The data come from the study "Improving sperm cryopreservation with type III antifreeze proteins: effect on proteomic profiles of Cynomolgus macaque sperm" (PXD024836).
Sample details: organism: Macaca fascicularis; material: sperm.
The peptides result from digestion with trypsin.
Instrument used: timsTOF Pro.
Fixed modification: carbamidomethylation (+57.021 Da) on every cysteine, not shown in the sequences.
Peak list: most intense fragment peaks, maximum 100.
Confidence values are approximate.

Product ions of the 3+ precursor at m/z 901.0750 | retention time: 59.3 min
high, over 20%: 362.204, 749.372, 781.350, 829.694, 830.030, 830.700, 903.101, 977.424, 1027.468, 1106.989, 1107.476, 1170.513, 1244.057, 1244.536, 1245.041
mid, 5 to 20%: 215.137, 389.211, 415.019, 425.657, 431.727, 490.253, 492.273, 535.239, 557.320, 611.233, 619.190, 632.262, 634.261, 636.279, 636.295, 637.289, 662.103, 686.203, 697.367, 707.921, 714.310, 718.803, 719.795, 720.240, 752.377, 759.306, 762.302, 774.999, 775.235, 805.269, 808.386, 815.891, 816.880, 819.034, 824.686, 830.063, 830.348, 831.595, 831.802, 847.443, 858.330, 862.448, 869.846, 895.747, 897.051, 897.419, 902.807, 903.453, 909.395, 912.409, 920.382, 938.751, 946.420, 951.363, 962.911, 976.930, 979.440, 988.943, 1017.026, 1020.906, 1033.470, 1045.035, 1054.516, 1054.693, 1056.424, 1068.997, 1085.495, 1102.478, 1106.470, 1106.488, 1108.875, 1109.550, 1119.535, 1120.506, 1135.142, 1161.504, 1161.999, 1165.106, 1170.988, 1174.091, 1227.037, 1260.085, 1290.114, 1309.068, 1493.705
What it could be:
1. TLFQCVCYHPEEFQIITSGTDR | good, 90%
Modifications: only the fixed ones; Theoretical neutral mass: 2700.2312 Da; Explained intensity: 21%; Bonds covered: 9 of 21; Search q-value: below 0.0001; Neutral mass: 2700.203 Da; Cleavage: one end was not made by the enzyme
Peak assignments: 215.137 (b2), 362.204 (b3), 431.727 (y8(2+)), 490.253 (b4), 535.239 (y5), 636.295 (y6), 749.372 (b6), 862.448 (y8), 909.395 (b7), 920.382 (b14(2+)), 976.930 (b15(2+)), 1033.470 (b16(2+)), 1106.488 (y18(2+)), 1161.504 (y19-H2O(2+)), 1161.999 (y19-NH3(2+)), 1170.513 (y19(2+)), 1244.057 (y20(2+))